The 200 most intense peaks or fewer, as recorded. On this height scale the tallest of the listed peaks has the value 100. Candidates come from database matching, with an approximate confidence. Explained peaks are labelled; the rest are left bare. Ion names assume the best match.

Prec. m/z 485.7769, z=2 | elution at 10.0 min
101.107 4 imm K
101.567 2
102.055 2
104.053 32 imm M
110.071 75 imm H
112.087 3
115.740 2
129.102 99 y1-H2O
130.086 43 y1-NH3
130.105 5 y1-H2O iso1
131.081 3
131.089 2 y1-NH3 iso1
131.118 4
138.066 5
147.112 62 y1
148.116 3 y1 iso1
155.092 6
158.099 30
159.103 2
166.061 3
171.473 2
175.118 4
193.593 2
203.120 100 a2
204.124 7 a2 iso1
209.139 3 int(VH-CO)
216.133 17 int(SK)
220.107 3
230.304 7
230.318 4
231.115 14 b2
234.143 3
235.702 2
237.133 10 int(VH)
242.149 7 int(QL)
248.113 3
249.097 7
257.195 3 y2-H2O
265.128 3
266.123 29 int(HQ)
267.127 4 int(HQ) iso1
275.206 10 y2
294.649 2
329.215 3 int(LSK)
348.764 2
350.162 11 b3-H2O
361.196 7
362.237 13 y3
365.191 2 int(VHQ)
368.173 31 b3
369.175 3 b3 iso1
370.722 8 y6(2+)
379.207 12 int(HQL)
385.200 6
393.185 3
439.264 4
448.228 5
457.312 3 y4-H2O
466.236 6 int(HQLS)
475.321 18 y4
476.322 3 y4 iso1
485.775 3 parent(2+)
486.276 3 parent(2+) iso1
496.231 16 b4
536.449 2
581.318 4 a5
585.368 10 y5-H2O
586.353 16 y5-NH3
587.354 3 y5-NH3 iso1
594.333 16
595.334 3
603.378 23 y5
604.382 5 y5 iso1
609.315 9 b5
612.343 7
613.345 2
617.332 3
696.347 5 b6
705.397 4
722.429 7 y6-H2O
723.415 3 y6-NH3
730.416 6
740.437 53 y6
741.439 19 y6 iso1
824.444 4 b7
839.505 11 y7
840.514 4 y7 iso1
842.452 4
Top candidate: MVHQLSKK, probability 0.99
Modified residues: none
Molecular formula: C42H75N13O11S
Monoisotopic mass: 969.5430 Da
Share of listed intensity explained: 82%
Backbone bonds with an ion: 7 of 7
Observed mass: 969.539 Da
Cleavage: one end was not made by the enzyme
Order taken from the database: none

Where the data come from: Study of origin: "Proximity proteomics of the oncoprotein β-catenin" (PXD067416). The sample under study is from Homo sapiens. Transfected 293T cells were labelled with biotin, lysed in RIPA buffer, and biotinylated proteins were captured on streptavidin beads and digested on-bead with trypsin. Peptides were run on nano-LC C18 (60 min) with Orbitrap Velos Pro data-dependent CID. The sample: strain: HEK293T; material: cells, streptavidin pull-down of biotinylated proteins; treatment: biotin; dose: 500 µM biotin; time: 3 h biotin labelling; medium: DMEM with 10% fetal bovine serum. Protein digestion was performed with trypsin. Instrument: LTQ Orbitrap Velos (fragmentation by HCD).